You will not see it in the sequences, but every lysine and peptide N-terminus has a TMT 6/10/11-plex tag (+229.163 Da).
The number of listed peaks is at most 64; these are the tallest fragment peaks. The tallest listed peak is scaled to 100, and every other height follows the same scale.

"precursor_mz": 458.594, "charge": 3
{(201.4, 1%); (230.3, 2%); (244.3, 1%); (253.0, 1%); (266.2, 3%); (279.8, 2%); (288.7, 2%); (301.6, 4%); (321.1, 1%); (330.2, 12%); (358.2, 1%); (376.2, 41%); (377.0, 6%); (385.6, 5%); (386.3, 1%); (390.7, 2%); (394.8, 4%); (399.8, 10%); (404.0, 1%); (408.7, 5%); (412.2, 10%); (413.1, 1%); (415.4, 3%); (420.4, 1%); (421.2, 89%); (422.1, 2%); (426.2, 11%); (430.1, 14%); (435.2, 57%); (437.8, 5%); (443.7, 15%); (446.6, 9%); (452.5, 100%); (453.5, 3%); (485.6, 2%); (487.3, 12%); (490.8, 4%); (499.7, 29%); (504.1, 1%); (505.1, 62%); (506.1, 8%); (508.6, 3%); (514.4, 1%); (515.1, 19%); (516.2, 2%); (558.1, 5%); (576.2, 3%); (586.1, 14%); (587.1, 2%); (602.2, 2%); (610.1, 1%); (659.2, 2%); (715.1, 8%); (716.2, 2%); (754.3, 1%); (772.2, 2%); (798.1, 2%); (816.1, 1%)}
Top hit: AVDAET[Dehydrated]AEK (leaning); AVDAETAE[Dehydrated]K (doubtful)
The doubt is over which residue is modified.
Observed mass: 1372.760 Da
Interpreted peaks for the first candidate: 330.2 (y4^2+), 376.2 (y1), 377.0 (y1 M+1), 385.6 (y5-H2O^2+), 390.7 (b6-H2O^2+), 394.8 (y5^2+), 399.8 (b6^2+), 421.2 (y6-H2O^2+), 426.2 (b7-H2O^2+), 430.1 (y6^2+), 435.2 (b7^2+), 452.5 (precursor-H2O^3+), 490.8 (b8-H2O^2+), 499.7 (b8^2+), 505.1 (y2), 506.1 (y2 M+1), 515.1 (b3), 516.2 (b3 M+1), 576.2 (y3), 586.1 (b4), 587.1 (b4 M+1), 715.1 (b5), 716.2 (b5 M+1), 798.1 (b6)

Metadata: The sample is from Homo sapiens. Recorded for this sample: strain: WM3918; material: melanoma cells; genotype: CRKL overexpression; extract: anti-V5 immunoprecipitation; multiplexed groups: V5-tagged CRKL bait (6 replicates) and untagged CRKL control (5 replicates). Enzymatic digestion was performed using trypsin. Acquired on Orbitrap Fusion Lumos with CID. Expect fragment mass errors of up to 0.5 m/z.